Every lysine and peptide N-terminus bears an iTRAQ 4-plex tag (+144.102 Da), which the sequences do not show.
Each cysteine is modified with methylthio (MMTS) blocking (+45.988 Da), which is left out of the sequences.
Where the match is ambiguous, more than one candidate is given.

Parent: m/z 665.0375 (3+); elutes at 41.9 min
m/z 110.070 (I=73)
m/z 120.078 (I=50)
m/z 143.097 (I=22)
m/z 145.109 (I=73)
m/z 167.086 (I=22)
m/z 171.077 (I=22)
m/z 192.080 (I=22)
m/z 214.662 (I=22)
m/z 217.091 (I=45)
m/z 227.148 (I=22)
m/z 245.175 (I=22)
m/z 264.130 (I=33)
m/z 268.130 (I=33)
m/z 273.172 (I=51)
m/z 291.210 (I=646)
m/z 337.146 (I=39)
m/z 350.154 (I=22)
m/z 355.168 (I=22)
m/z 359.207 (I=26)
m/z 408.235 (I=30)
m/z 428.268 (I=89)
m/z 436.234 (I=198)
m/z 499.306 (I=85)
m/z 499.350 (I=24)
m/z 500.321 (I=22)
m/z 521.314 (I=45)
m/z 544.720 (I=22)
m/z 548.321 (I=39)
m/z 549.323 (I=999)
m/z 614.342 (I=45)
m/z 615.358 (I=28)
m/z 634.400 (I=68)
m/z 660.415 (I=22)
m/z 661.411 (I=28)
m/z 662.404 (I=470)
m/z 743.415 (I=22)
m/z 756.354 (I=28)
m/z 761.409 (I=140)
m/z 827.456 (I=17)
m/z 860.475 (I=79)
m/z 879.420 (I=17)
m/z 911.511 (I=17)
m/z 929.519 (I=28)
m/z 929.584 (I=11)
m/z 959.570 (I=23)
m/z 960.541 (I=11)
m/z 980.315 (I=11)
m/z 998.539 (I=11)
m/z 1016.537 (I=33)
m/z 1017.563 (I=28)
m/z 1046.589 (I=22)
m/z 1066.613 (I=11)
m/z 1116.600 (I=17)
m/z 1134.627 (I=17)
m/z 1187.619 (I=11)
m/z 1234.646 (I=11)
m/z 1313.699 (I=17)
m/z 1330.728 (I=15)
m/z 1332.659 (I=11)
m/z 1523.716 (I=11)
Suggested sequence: QYLLPSTSVVFDAHK - 99%
Theoretical neutral mass: 1992.0924 Da
Precursor error: -0.9 ppm
Share of listed intensity explained: 77%
Bonds covered: 12 of 14
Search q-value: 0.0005
Stretches of unproven order: S6-T7, S8-V9
Annotation: 291.210: y1, 428.268: y2, 499.306: y3, 614.342: y4, 761.409: y5, 860.475: y6, 1046.589: y8, 1234.646: y10, 273.172: b1, 436.234: b2, 549.323: b3, 662.404: b4, 1313.699: y11-H2O, 929.519: b7-H2O, 1016.537: b8-H2O, 1116.600: b9-NH3, 245.175: a1, 408.235: a2, 521.314: a3, 110.070: immonium H, 145.109: tag ion

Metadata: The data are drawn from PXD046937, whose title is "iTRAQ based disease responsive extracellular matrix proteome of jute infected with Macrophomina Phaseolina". Taxonomy: Corchorus olitorius. Sample conditions: run type: fraction series; material: seedling extracellular matrix; extract: CaCl2-extracted cell wall proteins; itraq mix: uninfected control (114), Macrophomina phaseolina infected 24 h (115), 48 h (116), 96 h (117); fraction: SCX fraction 3. The proteins had been digested by trypsin. For these measurements the instrument was TripleTOF 6600.